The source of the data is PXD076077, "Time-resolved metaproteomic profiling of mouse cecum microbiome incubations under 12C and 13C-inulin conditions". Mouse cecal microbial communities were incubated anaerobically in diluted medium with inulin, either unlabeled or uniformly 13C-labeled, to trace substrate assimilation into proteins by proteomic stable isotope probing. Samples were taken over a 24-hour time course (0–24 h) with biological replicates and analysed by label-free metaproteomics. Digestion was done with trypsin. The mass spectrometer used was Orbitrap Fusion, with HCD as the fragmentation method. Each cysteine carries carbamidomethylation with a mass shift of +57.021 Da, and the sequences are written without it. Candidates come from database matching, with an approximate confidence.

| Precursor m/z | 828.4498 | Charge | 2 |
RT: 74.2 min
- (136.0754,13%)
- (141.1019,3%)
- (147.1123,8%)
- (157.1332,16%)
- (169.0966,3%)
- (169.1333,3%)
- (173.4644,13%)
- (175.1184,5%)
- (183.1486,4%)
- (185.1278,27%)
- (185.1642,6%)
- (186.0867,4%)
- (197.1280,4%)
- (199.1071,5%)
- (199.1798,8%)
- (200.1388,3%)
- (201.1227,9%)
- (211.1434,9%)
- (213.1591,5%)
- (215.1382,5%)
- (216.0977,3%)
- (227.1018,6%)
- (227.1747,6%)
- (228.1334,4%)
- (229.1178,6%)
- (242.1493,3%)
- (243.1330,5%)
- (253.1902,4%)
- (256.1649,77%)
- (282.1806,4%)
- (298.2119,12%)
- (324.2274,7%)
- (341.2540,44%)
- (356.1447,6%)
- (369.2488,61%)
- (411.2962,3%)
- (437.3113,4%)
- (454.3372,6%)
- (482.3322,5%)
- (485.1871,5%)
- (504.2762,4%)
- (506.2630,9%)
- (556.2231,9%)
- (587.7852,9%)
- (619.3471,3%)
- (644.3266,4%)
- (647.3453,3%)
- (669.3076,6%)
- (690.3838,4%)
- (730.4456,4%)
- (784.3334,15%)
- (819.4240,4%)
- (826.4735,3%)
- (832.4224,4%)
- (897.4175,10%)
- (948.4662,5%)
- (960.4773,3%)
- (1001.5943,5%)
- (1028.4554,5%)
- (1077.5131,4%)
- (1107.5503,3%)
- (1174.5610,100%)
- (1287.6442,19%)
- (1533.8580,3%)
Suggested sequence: LAAIIPEEEAIDLMK (almost certain)
PTMs: none | Formula: C74H126N16O24S | Theoretical neutral mass: 1654.8852 Da | Mass error: -0.1 ppm | Intensity explained: 76% | Backbone bonds with an ion: 11 of 14 | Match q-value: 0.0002 | Neutral mass: 1654.885 Da | Order taken from the database: L1-A2, D12-M14
Identified fragments: 147.1123 [y1], 157.1332 [a2], 183.1486 [int(IP-CO)], 185.1278 [b2], 199.1071 [int(PE-CO)], 199.1798 [int(II-CO)], 201.1227 [int(ID-CO)], 211.1434 [int(IP)], 227.1018 [int(PE)], 227.1747 [int(II)], 229.1178 [int(ID)], 256.1649 [b3], 298.2119 [int(AII)], 324.2274 [int(IIP)], 341.2540 [a4], 356.1447 [int(PEE)], 369.2488 [b4], 454.3372 [a5], 482.3322 [b5], 485.1871 [int(PEEE)], 506.2630 [y4], 556.2231 [int(PEEEA)], 587.7852 [y10^2+], 619.3471 [y5], 644.3266 [y11^2+], 669.3076 [int(PEEEAI)], 690.3838 [y6], 819.4240 [y7], 948.4662 [y8], 1077.5131 [y9], 1174.5610 [y10], 1287.6442 [y11]